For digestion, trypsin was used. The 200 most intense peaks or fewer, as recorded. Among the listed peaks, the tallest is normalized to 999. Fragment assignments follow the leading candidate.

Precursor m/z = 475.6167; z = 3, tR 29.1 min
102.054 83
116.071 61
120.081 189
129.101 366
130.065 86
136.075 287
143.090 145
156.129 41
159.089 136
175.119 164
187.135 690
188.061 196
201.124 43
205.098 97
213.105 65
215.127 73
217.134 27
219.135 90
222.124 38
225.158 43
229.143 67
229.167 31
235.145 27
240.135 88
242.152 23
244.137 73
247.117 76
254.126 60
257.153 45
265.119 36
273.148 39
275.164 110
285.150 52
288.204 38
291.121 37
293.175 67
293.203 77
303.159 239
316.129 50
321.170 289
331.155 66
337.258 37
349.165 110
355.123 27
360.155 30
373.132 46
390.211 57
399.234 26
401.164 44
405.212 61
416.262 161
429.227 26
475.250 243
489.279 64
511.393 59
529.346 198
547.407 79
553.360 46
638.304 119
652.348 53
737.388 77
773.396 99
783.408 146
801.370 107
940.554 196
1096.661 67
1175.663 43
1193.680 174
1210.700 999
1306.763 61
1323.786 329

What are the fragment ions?
175.119 is y(1), 288.204 is y(2), 416.262 is y(3), 529.346 is y(4), 940.554 is y(8), 1096.661 is y(9), 1210.700 is y(10), 1323.786 is y(11), 783.408 is b(7), 399.234 is y(3)-17, 1193.680 is y(10)-17, 1306.763 is y(11)-17, 652.348 is b(6)-17

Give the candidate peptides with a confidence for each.
TLNRPSNLLQLR
Conf.: secure
Competing matches: none

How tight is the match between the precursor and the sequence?
Theoretical m/z 475.6159; mass error +1.6 ppm.